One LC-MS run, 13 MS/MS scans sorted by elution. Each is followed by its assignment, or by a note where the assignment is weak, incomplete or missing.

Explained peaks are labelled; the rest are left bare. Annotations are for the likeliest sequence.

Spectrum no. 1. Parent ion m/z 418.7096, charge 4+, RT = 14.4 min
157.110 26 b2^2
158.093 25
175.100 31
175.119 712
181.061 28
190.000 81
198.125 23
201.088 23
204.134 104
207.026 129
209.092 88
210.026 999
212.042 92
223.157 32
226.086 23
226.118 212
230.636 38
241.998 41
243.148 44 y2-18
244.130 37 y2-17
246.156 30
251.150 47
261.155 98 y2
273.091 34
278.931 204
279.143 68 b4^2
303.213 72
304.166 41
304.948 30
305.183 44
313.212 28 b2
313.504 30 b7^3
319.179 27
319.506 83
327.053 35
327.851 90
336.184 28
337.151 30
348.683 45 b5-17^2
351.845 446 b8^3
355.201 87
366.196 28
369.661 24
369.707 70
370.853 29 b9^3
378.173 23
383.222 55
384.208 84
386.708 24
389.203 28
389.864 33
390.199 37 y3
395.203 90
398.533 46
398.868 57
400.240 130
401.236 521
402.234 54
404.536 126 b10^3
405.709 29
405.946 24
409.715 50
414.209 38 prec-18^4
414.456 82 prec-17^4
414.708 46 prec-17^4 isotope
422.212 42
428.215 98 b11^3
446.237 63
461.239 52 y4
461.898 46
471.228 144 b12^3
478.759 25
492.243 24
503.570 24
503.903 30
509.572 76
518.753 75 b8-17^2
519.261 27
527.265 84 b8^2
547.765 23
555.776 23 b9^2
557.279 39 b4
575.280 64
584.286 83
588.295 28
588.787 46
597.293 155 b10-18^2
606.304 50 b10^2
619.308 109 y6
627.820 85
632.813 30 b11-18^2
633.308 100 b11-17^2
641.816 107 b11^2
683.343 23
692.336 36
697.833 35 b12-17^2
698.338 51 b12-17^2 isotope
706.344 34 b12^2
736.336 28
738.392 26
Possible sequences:
- RREDRPQN[+0.9840]GTAENK (prob. 95%)
Theoretical neutral mass: 1670.8085 Da
Precursor error: +0.5 ppm

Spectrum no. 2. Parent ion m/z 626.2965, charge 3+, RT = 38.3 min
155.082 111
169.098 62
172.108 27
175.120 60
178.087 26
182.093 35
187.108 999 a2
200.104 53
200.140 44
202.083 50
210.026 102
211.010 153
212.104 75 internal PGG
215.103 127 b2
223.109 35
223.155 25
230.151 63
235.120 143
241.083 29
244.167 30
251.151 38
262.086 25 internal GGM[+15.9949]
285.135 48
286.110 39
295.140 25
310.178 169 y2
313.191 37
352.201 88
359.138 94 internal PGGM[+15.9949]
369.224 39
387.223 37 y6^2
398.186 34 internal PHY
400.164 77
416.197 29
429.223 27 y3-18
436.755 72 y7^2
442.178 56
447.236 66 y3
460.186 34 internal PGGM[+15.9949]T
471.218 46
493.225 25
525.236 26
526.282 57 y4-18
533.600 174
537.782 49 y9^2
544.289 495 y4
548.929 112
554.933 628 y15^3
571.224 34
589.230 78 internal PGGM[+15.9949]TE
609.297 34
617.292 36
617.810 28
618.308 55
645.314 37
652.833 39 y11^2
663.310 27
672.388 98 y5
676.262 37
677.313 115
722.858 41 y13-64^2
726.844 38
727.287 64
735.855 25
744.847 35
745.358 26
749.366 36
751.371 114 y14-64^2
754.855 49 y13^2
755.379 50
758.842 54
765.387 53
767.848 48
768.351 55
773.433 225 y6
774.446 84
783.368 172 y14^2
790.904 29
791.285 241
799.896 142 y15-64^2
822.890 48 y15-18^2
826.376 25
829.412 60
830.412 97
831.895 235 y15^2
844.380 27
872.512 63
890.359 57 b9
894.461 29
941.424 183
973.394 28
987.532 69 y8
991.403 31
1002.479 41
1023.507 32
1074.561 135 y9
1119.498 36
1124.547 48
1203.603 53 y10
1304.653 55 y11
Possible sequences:
- N[+0.9840]VPGGM[+15.9949]TESDVTKPHYK (prob. 90%)
Theoretical neutral mass: 1875.8673 Da
Precursor error: +0.2 ppm

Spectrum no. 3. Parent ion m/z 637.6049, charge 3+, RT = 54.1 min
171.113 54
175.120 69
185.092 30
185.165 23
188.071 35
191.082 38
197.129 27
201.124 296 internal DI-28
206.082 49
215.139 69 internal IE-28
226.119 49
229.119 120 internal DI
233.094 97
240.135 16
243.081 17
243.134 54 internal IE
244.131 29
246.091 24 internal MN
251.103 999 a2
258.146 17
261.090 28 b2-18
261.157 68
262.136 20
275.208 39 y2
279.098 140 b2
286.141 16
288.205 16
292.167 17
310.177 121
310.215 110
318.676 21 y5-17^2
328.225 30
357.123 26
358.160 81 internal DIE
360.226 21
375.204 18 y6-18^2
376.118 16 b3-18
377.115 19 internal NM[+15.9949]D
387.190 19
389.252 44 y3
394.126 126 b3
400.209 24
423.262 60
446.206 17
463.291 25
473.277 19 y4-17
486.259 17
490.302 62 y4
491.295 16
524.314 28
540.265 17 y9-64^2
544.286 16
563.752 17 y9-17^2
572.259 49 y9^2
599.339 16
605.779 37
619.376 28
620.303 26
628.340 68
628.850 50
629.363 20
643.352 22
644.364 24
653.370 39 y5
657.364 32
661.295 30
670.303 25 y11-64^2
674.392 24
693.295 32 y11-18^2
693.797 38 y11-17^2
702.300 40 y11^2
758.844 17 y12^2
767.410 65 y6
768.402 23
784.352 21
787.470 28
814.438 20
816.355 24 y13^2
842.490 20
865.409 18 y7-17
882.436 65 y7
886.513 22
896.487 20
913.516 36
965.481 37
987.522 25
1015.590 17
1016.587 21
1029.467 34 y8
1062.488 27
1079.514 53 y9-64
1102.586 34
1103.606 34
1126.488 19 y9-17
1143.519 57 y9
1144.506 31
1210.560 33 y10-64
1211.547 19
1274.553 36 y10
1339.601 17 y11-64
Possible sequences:
- DYDIEMNM[+15.9949]DNYTNKK with an M+1 precursor (prob. 99%)
Theoretical neutral mass: 1908.7870 Da
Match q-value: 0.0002

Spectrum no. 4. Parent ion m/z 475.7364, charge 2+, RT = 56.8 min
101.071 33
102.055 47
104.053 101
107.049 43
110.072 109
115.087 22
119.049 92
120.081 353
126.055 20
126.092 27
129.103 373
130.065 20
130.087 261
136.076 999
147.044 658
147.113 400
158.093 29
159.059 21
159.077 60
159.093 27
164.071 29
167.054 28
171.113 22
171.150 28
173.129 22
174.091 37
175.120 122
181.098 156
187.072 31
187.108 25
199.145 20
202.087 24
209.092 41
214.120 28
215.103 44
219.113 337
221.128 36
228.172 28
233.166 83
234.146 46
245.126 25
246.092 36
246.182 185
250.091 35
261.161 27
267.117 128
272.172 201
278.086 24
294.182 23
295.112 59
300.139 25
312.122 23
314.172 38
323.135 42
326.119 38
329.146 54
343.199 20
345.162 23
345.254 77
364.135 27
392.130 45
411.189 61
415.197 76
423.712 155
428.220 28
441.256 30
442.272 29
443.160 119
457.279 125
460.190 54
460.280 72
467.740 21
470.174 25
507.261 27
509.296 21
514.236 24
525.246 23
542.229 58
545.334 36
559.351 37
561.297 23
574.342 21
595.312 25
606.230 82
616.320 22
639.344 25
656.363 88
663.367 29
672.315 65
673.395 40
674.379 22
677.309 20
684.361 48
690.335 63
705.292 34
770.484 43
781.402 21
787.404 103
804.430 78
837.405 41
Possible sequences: unknown

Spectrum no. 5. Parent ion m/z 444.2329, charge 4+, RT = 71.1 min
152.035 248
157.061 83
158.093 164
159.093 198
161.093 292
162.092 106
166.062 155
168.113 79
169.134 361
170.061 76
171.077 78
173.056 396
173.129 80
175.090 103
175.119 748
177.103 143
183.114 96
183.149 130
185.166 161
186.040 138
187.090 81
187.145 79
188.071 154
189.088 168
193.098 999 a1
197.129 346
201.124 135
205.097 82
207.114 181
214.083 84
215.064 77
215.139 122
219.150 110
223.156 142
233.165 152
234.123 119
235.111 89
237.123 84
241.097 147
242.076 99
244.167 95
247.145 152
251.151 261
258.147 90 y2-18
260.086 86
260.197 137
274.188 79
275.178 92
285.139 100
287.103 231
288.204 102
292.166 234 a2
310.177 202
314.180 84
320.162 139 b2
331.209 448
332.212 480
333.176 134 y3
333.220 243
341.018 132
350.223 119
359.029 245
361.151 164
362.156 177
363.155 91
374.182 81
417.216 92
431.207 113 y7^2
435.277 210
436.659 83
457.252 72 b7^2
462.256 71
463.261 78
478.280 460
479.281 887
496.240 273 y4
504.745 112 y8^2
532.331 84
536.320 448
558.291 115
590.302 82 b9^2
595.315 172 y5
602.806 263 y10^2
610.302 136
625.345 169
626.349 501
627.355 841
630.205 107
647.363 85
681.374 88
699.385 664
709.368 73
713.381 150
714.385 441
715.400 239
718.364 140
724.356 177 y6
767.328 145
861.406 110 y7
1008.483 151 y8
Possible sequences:
- [+57.0215]-YVLHPVFHEVYGEK (prob. 20%)
- YVLH[+57.0215]PVFHEVYGEK (prob. 10%)
Too few site-determining ions to place the modification firmly.

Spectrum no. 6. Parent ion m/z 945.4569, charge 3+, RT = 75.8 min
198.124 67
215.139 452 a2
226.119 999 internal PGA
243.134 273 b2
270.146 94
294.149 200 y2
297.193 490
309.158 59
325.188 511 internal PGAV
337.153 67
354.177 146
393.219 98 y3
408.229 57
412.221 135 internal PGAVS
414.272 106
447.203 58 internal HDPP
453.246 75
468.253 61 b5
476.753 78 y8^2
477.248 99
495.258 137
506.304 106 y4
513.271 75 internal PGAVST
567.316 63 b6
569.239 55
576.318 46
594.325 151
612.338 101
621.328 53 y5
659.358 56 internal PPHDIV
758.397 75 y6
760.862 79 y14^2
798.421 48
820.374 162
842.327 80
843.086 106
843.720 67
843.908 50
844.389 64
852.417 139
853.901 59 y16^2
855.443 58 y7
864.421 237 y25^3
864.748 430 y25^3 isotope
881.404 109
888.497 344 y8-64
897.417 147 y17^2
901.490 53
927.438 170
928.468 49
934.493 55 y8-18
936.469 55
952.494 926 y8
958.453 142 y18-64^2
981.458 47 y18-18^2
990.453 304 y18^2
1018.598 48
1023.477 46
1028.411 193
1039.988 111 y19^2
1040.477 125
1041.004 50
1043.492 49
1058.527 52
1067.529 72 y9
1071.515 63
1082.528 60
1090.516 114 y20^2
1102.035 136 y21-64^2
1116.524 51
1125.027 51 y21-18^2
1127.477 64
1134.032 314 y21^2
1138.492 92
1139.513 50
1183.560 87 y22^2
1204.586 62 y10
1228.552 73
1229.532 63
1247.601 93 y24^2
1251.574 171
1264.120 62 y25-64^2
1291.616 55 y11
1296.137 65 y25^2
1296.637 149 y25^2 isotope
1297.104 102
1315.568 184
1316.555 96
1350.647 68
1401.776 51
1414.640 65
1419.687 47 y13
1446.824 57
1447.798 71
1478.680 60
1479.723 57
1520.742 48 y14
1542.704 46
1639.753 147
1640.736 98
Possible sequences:
- LEPGAVSTVWSADTGASHDPPHDIVM[+15.9949]K with an M+1 precursor (prob. 99%)
Theoretical neutral mass: 2832.3389 Da
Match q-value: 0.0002

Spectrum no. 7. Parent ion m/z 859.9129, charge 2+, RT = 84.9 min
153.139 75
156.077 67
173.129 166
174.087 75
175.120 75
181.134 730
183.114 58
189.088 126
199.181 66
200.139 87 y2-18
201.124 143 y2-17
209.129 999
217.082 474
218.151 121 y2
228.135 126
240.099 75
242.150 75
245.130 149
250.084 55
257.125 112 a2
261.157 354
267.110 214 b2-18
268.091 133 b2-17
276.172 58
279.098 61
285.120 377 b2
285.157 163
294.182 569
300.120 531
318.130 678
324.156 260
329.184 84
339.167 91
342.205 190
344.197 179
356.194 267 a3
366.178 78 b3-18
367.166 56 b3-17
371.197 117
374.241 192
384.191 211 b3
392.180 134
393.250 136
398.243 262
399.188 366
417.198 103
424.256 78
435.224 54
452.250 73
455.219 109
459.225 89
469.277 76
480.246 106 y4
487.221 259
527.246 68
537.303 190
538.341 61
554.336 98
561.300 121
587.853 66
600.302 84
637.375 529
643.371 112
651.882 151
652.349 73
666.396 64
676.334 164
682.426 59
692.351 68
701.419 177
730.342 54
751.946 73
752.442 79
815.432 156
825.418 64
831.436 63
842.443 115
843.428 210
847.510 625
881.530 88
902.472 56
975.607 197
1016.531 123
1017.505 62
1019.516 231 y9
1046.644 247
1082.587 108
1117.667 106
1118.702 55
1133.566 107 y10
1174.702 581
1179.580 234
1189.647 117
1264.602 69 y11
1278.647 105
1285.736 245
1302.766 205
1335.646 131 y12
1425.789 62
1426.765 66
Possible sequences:
- [+42.0106]-NQVAMNPNNTIFDAK (prob. 30%)

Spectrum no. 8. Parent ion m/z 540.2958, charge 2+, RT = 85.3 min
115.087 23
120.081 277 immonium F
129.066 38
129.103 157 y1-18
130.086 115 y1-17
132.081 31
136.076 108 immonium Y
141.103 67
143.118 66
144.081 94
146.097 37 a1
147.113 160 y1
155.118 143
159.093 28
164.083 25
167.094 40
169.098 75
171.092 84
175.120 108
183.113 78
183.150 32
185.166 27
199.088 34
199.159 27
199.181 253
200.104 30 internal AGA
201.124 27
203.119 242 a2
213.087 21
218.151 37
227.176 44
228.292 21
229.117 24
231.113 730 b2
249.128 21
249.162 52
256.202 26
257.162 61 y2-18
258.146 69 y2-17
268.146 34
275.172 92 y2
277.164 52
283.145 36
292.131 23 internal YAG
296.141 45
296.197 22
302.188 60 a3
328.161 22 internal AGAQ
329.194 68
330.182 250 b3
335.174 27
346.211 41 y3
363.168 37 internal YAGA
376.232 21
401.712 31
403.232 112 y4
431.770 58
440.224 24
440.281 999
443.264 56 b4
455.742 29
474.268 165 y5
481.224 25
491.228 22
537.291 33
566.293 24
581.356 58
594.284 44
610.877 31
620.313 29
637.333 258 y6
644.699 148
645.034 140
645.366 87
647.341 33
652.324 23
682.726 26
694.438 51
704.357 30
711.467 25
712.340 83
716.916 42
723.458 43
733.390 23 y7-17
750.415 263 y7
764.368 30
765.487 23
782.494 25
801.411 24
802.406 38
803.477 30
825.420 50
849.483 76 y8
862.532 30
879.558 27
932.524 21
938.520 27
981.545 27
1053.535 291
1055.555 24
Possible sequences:
- [+26.0157]-FGVIYAGAQK (prob. 75%)

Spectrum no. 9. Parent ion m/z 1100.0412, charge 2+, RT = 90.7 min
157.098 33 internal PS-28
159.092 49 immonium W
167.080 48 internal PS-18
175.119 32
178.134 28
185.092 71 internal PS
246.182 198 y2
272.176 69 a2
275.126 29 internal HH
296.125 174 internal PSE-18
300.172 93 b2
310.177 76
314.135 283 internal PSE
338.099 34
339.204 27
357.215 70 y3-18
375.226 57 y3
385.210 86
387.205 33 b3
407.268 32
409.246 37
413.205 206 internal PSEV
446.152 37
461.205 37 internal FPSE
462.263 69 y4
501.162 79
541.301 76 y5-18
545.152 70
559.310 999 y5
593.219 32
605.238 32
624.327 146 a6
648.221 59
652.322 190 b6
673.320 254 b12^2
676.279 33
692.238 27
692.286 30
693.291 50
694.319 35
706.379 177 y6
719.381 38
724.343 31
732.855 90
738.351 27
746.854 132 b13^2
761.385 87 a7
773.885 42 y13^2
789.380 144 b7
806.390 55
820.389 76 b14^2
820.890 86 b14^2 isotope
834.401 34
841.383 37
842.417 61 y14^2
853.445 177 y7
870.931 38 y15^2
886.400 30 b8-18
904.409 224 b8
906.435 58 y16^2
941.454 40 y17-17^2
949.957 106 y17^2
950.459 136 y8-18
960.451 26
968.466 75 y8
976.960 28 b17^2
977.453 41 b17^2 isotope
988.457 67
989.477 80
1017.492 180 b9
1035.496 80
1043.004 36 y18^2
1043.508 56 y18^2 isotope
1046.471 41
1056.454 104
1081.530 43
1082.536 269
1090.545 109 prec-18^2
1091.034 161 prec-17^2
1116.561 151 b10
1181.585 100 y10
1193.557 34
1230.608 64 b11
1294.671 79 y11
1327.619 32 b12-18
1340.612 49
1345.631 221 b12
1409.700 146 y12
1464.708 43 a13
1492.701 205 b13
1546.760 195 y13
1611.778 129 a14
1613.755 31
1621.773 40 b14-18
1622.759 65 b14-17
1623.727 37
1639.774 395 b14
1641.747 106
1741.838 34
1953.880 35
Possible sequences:
- LWSAGHHDIVNDFFPSEVK with an M+1 precursor (prob. 99%)
Theoretical neutral mass: 2197.0593 Da
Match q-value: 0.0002

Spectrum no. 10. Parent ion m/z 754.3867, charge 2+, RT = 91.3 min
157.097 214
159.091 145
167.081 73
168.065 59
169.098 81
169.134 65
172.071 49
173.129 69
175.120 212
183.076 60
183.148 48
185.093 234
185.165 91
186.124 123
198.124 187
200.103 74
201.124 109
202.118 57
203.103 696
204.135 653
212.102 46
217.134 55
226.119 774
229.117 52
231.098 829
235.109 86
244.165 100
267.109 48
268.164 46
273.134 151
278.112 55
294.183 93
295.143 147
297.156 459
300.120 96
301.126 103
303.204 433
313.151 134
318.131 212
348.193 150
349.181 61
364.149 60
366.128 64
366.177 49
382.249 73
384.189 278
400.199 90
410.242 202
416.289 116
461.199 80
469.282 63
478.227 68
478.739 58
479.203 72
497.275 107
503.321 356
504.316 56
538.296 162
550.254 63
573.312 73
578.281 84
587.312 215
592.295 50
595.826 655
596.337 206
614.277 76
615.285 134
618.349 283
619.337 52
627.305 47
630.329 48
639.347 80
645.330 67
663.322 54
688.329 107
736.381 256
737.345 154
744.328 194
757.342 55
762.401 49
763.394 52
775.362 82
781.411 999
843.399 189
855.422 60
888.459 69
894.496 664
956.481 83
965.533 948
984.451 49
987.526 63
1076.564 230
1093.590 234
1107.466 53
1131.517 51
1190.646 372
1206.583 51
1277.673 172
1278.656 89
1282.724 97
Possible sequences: unassigned

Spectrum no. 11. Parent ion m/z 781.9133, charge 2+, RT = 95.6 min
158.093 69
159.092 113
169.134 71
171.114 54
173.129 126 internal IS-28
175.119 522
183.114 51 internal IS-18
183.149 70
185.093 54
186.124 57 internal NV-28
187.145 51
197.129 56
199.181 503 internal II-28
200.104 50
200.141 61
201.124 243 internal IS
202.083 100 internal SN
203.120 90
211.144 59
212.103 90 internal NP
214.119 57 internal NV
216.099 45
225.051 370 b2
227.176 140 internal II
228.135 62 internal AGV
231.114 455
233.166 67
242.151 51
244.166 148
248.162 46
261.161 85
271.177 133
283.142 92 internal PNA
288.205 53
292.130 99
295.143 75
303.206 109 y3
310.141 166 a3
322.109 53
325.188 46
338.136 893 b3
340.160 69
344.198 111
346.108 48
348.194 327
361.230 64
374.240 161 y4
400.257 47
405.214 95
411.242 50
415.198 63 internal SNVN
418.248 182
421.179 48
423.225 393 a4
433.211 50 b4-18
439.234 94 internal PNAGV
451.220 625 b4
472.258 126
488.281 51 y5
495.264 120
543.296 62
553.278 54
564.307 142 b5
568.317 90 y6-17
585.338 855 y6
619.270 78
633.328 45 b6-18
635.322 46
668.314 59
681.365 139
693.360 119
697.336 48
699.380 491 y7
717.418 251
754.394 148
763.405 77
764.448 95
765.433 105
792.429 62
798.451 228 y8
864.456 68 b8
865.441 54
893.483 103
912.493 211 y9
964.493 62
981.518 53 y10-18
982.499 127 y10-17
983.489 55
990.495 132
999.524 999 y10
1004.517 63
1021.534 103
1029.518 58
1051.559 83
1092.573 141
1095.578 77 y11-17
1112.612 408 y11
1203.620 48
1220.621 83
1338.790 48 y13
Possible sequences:
- SDIIISNVNPNAGVK plus a sodium ion in place of a proton (+21.982 Da), site not determined (prob. 90%)

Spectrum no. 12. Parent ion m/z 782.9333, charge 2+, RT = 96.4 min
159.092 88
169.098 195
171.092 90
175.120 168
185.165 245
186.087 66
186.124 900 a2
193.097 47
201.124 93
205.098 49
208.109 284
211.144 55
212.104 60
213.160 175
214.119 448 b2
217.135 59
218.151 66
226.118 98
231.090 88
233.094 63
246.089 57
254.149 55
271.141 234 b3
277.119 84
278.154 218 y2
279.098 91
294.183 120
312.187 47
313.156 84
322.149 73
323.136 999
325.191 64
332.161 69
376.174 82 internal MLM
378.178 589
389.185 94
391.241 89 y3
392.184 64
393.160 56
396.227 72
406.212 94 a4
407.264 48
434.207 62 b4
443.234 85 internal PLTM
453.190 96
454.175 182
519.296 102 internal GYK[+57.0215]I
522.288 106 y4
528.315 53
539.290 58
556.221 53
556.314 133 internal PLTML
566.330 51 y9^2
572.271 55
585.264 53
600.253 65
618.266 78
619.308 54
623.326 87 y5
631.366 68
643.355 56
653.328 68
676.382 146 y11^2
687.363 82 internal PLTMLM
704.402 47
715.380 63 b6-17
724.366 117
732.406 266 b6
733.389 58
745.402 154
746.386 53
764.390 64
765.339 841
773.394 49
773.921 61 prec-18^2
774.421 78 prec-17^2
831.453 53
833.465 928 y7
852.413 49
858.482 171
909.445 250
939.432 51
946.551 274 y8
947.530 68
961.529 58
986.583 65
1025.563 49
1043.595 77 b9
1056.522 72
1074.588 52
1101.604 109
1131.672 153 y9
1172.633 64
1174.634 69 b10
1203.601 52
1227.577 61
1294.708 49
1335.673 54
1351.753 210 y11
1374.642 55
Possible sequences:
- NVGYK[+57.0215]IPLTMLMK (prob. 90%)
Theoretical neutral mass: 1563.8517 Da
Precursor error: +0.2 ppm
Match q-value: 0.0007

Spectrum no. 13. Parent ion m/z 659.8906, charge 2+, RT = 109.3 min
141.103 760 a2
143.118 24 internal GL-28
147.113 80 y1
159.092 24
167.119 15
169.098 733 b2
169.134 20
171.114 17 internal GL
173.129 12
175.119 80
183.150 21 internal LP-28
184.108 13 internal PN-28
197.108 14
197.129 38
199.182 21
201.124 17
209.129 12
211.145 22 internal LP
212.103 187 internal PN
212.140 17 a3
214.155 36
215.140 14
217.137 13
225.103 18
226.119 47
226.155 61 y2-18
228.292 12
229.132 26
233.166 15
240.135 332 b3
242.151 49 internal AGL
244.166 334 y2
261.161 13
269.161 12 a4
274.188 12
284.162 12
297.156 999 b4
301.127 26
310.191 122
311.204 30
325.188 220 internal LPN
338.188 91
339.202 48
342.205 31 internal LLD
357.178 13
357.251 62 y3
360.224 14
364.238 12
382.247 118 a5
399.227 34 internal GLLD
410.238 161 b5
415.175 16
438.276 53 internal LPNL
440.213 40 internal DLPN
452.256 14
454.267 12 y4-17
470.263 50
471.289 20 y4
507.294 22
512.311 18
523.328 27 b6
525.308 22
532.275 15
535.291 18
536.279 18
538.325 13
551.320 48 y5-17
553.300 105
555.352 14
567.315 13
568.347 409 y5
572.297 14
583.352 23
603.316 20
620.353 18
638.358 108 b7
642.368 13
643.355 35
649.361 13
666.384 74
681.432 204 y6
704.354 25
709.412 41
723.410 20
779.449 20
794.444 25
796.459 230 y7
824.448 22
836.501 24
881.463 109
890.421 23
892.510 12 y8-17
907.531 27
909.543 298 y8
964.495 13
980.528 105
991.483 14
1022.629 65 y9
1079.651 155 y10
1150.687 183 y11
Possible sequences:
- [+26.0157]-AAAGLLDLPNLPK (prob. 90%)
Theoretical neutral mass: 1317.7656 Da
Precursor error: +0.8 ppm
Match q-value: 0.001

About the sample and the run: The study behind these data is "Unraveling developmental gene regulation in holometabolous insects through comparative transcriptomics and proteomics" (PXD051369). Derived from Bombyx mori. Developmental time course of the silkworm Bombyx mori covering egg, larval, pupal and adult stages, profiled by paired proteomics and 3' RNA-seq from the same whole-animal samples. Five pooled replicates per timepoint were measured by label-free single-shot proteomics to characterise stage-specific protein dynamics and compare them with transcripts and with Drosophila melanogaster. Sample conditions: material: whole animal; time: pupa, day 3 post-pupation; stage: pupa. Proteins were cut into peptides with trypsin. Spectra were acquired by HCD fragmentation; the instrument was Orbitrap Exploris 480.